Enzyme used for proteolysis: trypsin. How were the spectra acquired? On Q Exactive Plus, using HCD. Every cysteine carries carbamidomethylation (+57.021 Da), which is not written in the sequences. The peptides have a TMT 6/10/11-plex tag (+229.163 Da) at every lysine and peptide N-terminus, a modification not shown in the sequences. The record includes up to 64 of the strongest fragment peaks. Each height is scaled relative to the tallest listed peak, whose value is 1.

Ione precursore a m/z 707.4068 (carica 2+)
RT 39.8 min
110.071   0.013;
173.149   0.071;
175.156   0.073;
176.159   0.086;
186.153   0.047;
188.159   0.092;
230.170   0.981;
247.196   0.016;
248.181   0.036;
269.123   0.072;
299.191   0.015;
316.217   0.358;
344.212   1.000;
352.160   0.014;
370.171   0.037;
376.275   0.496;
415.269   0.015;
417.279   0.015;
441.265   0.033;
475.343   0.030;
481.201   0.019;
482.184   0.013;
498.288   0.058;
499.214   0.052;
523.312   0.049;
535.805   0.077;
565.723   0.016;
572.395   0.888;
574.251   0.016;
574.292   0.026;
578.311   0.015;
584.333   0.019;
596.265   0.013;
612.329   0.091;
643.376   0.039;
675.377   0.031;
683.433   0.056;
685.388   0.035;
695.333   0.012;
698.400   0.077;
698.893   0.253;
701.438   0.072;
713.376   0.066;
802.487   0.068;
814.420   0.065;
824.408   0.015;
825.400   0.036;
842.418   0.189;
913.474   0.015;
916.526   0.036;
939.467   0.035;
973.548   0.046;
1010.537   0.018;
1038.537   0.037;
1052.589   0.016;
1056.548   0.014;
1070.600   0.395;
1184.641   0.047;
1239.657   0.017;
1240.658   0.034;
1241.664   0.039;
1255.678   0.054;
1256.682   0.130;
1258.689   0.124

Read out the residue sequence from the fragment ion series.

For the precursor at m/z 707.4068 in charge state 2+, the neutral mass is 1412.799 Da.

y ions: C-terminus first, starting mass water plus a proton (19.018):
y1 376.275: +357.257 = K(+229.16)
y2 475.343: +99.068 = V
y3 572.395: +97.052 = P
y4 701.438: +129.043 = E
y5 802.487: +101.049 = T
y6 916.526: +114.039 = N
y7 973.548: +57.022 = G
y8 1070.600: +97.052 = P
From: last y ion; to: whole peptide (MH+); difference: 343.21 = N with the terminal +229.16

From the N-terminus, the b series, with one proton (1.007) as its origin:
b1 344.212: +343.205 = N with the terminal +229.16
b2 441.265: +97.053 = P
b3 498.288: +57.023 = G
b4 612.329: +114.041 = N
b5 713.376: +101.047 = T
b6 842.418: +129.042 = E
b7 939.467: +97.049 = P
b8 1038.537: +99.070 = V
Going from the last b ion to the whole peptide (MH+ minus water): 357.26 = K(+229.16)

The spectrum is assigned to NPGNTEPVK, calculated mass 1412.803 Da.

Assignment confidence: 0.99
Peaks accounted for: 230.170 -> intact tag, 269.123 -> internal PGN, 316.217 -> a1, 344.212 -> b1, 370.171 -> internal PGNT, 376.275 -> y1, 441.265 -> b2, 475.343 -> y2, 498.288 -> b3, 499.214 -> internal PGNTE, 535.805 -> y8++, 572.395 -> y3, 584.333 -> a4, 596.265 -> internal PGNTEP, 612.329 -> b4, 683.433 -> y4-H2O, 698.400 -> precursor-H2O++, 698.893 -> precursor-NH3++, 701.438 -> y4, 713.376 -> b5, 802.487 -> y5, 814.420 -> a6, 824.408 -> b6-H2O, 842.418 -> b6, 916.526 -> y6, 939.467 -> b7, 973.548 -> y7, 1010.537 -> a8, 1038.537 -> b8, 1052.589 -> y8-H2O, 1070.600 -> y8